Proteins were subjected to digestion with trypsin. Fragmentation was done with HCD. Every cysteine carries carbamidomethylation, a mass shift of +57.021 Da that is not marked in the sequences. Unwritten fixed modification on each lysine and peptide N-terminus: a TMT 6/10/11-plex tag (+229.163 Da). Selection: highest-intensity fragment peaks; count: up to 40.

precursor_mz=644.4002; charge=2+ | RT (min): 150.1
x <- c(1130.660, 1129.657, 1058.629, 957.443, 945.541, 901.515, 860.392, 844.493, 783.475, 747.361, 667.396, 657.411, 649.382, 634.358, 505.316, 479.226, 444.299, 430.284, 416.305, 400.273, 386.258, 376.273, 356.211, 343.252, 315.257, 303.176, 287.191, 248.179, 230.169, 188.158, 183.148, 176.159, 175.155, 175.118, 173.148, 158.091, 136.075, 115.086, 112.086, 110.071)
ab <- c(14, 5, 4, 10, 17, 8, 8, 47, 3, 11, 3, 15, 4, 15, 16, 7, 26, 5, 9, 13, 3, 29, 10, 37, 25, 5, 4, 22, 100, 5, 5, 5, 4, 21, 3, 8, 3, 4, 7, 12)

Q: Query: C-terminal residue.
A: K (lysine).

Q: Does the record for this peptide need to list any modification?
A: Negative.

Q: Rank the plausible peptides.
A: LTPIEEK
Reliability: almost certain
Could also be: none in contention

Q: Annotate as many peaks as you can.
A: y(1)+ at 376.273 | y(2)+ at 505.316 | y(3)+ at 634.358 | y(5)+ at 844.493 | y(6)+ at 945.541 | b(1)+ at 343.252 | b(2)+ at 444.299 | b(5)+ at 783.475 | a(1)+ at 315.257 | a(2)+ at 416.305 | intact tag at 230.169

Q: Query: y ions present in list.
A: y1, y2, y3, y5 and y6.

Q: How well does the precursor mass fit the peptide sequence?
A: The calculated m/z comes out at 644.3999, for an error of +0.5 ppm.

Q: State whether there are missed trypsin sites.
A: Missed sites: 0.